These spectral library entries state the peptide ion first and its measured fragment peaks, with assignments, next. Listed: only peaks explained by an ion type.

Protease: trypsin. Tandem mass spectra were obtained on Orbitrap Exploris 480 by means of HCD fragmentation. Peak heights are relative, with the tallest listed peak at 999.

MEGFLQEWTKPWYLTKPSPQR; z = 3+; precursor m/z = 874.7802
m/z 104.054 intensidad 213 immonium M;
m/z 120.082 intensidad 263 immonium F;
m/z 136.076 intensidad 133 immonium Y;
m/z 175.121 intensidad 116 y1;
m/z 230.153 intensidad 113 int(TK);
m/z 233.097 intensidad 146 a2;
m/z 261.093 intensidad 233 b2;
m/z 261.161 intensidad 112 int(FL);
m/z 318.116 intensidad 203 b3;
m/z 437.188 intensidad 207 a4;
m/z 465.186 intensidad 187 b4;
m/z 584.317 intensidad 999 y5;
m/z 686.874 intensidad 209 y11^2;
m/z 712.415 intensidad 127 y6;
m/z 750.919 intensidad 175 y12^2;
m/z 801.433 intensidad 157 y13^2;
m/z 813.465 intensidad 214 y7;
m/z 894.494 intensidad 312 y14^2;
m/z 926.562 intensidad 151 y8;
m/z 959.012 intensidad 237 y15^2;
m/z 959.512 intensidad 433 y15^2+i;
m/z 1014.524 intensidad 163 y16-NH3^2;
m/z 1023.039 intensidad 464 y16^2;
m/z 1079.584 intensidad 304 y17^2;
m/z 1181.630 intensidad 341 y19^2;
m/z 1372.753 intensidad 437 y11
ID confidence: 99%

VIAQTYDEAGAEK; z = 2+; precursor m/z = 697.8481
m/z 101.072 intensidad 74 immonium Q;
m/z 129.103 intensidad 82 y1-H2O;
m/z 136.077 intensidad 40 immonium Y;
m/z 147.114 intensidad 57 y1;
m/z 185.166 intensidad 999 a2;
m/z 200.103 intensidad 198 int(AGA);
m/z 213.161 intensidad 618 b2;
m/z 276.156 intensidad 41 y2;
m/z 283.142 intensidad 31 int(AQT-H2O);
m/z 284.198 intensidad 109 b3;
m/z 301.153 intensidad 72 int(AQT);
m/z 313.190 intensidad 50 int(IAQ);
m/z 404.216 intensidad 173 y4;
m/z 412.260 intensidad 55 b4;
m/z 475.254 intensidad 165 y5;
m/z 547.245 intensidad 125 y10-H2O^2;
m/z 556.250 intensidad 34 y10^2;
m/z 582.764 intensidad 104 y11-H2O^2;
m/z 586.287 intensidad 28 y6-H2O;
m/z 604.295 intensidad 173 y6;
m/z 719.326 intensidad 268 y7;
m/z 882.390 intensidad 382 y8;
m/z 965.430 intensidad 58 y9-H2O;
m/z 983.438 intensidad 769 y9;
m/z 1094.471 intensidad 217 y10-NH3;
m/z 1111.499 intensidad 206 y10;
m/z 1182.535 intensidad 915 y11;
m/z 1295.616 intensidad 34 y12
ID confidence: 99%

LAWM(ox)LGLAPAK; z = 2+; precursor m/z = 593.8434
m/z 104.053 intensidad 52 immonium M;
m/z 129.103 intensidad 475 y1-H2O;
m/z 130.087 intensidad 162 y1-NH3;
m/z 141.104 intensidad 103 int(AP-CO);
m/z 147.113 intensidad 328 y1;
m/z 157.135 intensidad 343 a2;
m/z 159.093 intensidad 893 immonium W;
m/z 169.099 intensidad 122 int(AP);
m/z 185.129 intensidad 256 b2;
m/z 218.151 intensidad 79 y2;
m/z 258.127 intensidad 74 int(AW);
m/z 297.194 intensidad 66 y3-H2O;
m/z 315.204 intensidad 999 y3;
m/z 334.123 intensidad 216 int(WM(ox));
m/z 371.210 intensidad 186 b3;
m/z 386.243 intensidad 353 y4;
m/z 431.236 intensidad 55 int(M(ox)LGL);
m/z 469.780 intensidad 218 y9-CH4SO^2;
m/z 493.266 intensidad 358 y9-NH3^2;
m/z 499.329 intensidad 65 y5;
m/z 501.778 intensidad 391 y9^2;
m/z 518.246 intensidad 162 b4;
m/z 556.347 intensidad 689 y6;
m/z 584.836 intensidad 134 prec-H2O^2;
m/z 660.358 intensidad 81 a6;
m/z 669.432 intensidad 840 y7;
m/z 688.356 intensidad 140 b6;
m/z 752.472 intensidad 249 y8-CH4SO;
m/z 816.464 intensidad 622 y8;
m/z 938.553 intensidad 178 y9-CH4SO;
m/z 1002.559 intensidad 265 y9;
m/z 1009.588 intensidad 68 y10-CH4SO;
m/z 1073.588 intensidad 170 y10
ID confidence: 99%

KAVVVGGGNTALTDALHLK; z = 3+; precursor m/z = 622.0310
m/z 110.072 intensidad 255 immonium H;
m/z 129.103 intensidad 774 y1-H2O;
m/z 130.087 intensidad 70 y1-NH3;
m/z 143.119 intensidad 176 int(AV-CO);
m/z 147.114 intensidad 175 y1;
m/z 171.113 intensidad 120 int(AV);
m/z 171.151 intensidad 69 int(VV-CO);
m/z 183.114 intensidad 132 b2-NH3;
m/z 187.145 intensidad 252 int(LT-CO);
m/z 199.146 intensidad 55 int(VV);
m/z 200.142 intensidad 53 b2;
m/z 215.140 intensidad 109 int(LT);
m/z 251.152 intensidad 61 int(LH);
m/z 260.199 intensidad 85 y2;
m/z 270.183 intensidad 59 int(AVV);
m/z 299.209 intensidad 113 b3;
m/z 397.258 intensidad 271 y3;
m/z 398.279 intensidad 174 b4;
m/z 433.251 intensidad 387 b10-H2O^2;
m/z 442.257 intensidad 305 b10^2;
m/z 446.764 intensidad 63 y8-H2O^2;
m/z 468.770 intensidad 129 b11-H2O^2;
m/z 497.348 intensidad 231 b5;
m/z 510.346 intensidad 118 y4;
m/z 581.384 intensidad 230 y5;
m/z 668.415 intensidad 146 b8;
m/z 684.376 intensidad 77 y14^2;
m/z 696.407 intensidad 420 y6;
m/z 765.426 intensidad 85 b9-NH3;
m/z 782.457 intensidad 319 b9;
m/z 797.458 intensidad 999 y7;
m/z 865.500 intensidad 166 b10-H2O;
m/z 883.519 intensidad 225 b10;
m/z 892.529 intensidad 77 y8-H2O;
m/z 910.541 intensidad 768 y8;
m/z 937.523 intensidad 88 b11-NH3;
m/z 954.543 intensidad 420 b11;
m/z 981.577 intensidad 259 y9;
m/z 1082.640 intensidad 69 y10
ID confidence: 99%